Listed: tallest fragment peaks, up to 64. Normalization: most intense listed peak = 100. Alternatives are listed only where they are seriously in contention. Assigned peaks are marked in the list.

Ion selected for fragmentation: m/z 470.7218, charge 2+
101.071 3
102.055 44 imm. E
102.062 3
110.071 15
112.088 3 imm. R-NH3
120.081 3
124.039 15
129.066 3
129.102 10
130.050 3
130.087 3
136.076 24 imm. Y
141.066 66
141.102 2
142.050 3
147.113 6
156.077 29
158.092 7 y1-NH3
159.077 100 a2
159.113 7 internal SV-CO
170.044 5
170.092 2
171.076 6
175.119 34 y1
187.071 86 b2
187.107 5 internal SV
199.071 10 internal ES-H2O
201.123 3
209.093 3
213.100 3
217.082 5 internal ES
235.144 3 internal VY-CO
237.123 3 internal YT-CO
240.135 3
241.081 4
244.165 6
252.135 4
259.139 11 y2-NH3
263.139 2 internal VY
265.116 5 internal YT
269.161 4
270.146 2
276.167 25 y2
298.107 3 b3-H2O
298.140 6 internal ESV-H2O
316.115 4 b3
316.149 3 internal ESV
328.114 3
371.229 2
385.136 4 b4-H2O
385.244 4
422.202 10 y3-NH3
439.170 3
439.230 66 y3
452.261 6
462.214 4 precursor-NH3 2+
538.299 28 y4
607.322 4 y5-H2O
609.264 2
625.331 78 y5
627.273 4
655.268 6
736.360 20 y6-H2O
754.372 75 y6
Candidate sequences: {"GEESVYTR": 0.99}
Modifications: none
Precursor mass error: -0.8 ppm
Observed mass: 939.429 Da
Order taken from the database: G1-E2

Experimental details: Enzyme used for proteolysis: trypsin. Precursors were fragmented using HCD; instrument: Q Exactive HF.